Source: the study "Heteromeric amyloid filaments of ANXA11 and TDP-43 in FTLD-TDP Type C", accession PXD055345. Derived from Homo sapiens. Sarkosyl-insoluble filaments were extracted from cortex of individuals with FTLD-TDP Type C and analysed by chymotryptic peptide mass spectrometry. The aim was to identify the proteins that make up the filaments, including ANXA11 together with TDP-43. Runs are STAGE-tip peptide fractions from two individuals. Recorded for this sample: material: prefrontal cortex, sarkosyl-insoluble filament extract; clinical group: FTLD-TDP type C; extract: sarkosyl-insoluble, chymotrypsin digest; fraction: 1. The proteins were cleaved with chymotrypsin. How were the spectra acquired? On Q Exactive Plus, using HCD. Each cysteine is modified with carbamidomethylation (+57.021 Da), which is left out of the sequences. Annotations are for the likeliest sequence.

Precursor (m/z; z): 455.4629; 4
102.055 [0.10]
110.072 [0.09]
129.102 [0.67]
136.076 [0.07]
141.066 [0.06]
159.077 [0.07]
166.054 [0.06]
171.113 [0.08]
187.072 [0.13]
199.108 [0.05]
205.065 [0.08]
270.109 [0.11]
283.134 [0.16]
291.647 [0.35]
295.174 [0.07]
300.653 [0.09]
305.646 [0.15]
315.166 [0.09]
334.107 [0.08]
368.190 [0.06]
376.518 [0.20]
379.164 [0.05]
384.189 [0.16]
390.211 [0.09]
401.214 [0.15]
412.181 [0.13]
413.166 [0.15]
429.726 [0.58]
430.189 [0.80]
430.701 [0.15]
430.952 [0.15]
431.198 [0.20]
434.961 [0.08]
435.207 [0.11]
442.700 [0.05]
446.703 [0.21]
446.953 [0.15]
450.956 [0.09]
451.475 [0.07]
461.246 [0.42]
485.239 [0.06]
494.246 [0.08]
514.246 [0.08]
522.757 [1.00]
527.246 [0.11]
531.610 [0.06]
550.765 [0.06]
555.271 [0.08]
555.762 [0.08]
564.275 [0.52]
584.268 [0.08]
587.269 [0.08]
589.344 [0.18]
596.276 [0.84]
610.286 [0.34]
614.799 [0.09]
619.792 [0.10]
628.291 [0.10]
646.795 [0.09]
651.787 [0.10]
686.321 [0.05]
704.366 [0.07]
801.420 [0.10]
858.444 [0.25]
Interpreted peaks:
390.211: y3+ +RSQ
461.246: y4+ +A
589.344: y5+ +K
295.174: y5++
704.366: y6+ +D
801.420: y7+ +P
401.214: y7++
858.444: y8+ +G
429.726: y8++
494.246: y9++ +E
522.757: y10++ +G
596.276: y11++ +M[Oxidation]
646.795: y12++ +T
315.166: b3+ +KAD
430.189: b4+ +D
527.246: b5+ +P
628.291: b6+ +T
485.239: y9-H2O++
514.246: y10-NH3++
564.275: y11-CH4SO++
587.269: y11-H2O++
614.799: y12-CH4SO++
686.321: y13-H2O++
412.181: b4-H2O+
413.166: b4-NH3+
610.286: b6-H2O+
305.646: b6-H2O++
379.164: b7-H2O++
450.956: precursor-H2O++++
159.077: int. AD-CO
171.113: int. PT-CO
187.072: int. AD
199.108: int. PT
205.065: int. M[Oxidation]G
270.109: int. GPD
334.107: int. M[Oxidation]GE
102.055: imm(E)
Peptide matches:
- KADDPTM[Oxidation]GEGPDKARSQ (0.99)
Formula: C72H119N23O30S
Theoretical neutral mass: 1817.8214 Da
Explained intensity: 67%
Protein match: Syntaxin-binding protein 1 (STXBP1, P61764)
Protein's organism: Homo sapiens
Observed mass: 1817.822 Da
Residues the ladder does not order: K1-D3, R15-Q17